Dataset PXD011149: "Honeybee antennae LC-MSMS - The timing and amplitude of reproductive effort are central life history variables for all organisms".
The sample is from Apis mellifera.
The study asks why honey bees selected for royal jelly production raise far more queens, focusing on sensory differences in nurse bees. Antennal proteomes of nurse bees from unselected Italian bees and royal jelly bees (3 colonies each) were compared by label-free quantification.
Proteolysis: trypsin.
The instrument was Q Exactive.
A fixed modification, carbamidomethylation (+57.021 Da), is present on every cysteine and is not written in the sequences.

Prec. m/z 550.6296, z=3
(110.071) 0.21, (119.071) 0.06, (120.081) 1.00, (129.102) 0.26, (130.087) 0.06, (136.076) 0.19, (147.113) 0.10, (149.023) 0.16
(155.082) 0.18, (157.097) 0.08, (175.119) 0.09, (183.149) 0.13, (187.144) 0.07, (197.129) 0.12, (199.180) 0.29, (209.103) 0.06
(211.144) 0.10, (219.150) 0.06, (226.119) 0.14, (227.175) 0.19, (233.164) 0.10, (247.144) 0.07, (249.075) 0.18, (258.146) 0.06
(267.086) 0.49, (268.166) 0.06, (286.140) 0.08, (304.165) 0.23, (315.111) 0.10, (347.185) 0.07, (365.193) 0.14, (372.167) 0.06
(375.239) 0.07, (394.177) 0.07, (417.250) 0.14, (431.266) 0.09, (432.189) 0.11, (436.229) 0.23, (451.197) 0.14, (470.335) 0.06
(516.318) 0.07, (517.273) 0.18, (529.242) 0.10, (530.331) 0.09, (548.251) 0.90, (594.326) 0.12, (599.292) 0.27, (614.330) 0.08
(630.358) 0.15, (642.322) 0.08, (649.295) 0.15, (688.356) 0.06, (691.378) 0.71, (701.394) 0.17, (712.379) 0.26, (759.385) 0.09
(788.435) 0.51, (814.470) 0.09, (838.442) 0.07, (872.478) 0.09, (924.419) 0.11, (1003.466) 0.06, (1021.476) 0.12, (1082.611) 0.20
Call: IIVFGVPGAFTPGCSK
Probability: 0.99
Mods: only the fixed ones
Explained intensity: 38%
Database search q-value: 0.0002
From protein: Peroxiredoxin-5 (LOC552429, A0A7M7RAC3)
Order not fixed by the main ion series: V3-G5, G8-F10, C14-S15
Peak assignments:
m/z 120.081: immonium F
m/z 548.251: y5
m/z 199.180: a2
m/z 129.102: y1-H2O
m/z 304.165: int(VFG)
m/z 227.175: b2
m/z 649.295: y6
m/z 226.119: int(PGA)
m/z 451.197: y4
m/z 417.250: int(IVFG)
m/z 1021.476: y10
m/z 924.419: y9
m/z 315.111: int(PGC)
m/z 147.113: y1
m/z 530.331: b5
m/z 394.177: y3
m/z 130.087: y1-NH3
m/z 1003.466: y10-H2O
Probable co-eluting peptide: NLHAYLFPPYGNIK, 3+, precursor 549.63. Ions: b3 365.193, b4 436.229, y5 594.326, b5 599.292, y6 691.378, b6 712.379